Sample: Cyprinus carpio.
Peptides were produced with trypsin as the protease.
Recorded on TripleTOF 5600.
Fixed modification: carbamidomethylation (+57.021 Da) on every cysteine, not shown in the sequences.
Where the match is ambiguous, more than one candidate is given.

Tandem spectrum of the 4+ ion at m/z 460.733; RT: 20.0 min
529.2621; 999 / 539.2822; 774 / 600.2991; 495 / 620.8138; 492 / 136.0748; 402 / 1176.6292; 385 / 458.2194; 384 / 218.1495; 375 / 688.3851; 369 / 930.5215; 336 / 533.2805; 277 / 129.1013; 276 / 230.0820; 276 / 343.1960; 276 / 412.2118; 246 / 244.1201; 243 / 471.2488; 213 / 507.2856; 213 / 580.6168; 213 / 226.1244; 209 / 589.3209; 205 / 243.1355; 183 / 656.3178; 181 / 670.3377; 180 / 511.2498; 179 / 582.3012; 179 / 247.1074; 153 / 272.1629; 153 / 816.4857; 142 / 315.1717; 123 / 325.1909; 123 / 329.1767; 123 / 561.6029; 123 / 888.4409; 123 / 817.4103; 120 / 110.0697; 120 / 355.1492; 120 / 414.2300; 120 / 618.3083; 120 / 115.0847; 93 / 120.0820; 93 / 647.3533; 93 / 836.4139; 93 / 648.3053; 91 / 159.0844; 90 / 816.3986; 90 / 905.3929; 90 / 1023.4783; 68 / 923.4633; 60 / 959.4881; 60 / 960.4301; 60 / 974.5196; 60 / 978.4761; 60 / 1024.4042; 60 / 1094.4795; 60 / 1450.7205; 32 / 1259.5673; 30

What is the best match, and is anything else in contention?
#1 KDVDAAYM(+15.99)NKVELEAK | 99%

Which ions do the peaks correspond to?
b5+ = 529.2621, y9++ = 539.2822, b6+ = 600.2991, y10++ = 620.8138, Y immonium = 136.0748, y10-CH4SO+ = 1176.6292, b4+ = 458.2194, y2+ = 218.1495, y6+ = 688.3851, y8+ = 930.5215, y1-H2O+ = 129.1013, b3+ = 343.1960, y9-CH4SO++ = 507.2856, y5+ = 589.3209, internal EL = 243.1355, b5-H2O+ = 511.2498, y7+ = 816.4857, y3-H2O+ = 329.1767

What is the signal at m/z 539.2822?
m/z 539.2822: y9++, the last 9 residues (MNKVELEAK), charge 2+.

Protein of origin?
Keratin, type II cytoskeletal 5 (KRT5, P13647, Homo sapiens), residues 277 to 292; it is shared, with other genes numbering 35.

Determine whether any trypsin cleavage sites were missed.
Missed cleavages: 2; C-terminal to K1 and K10.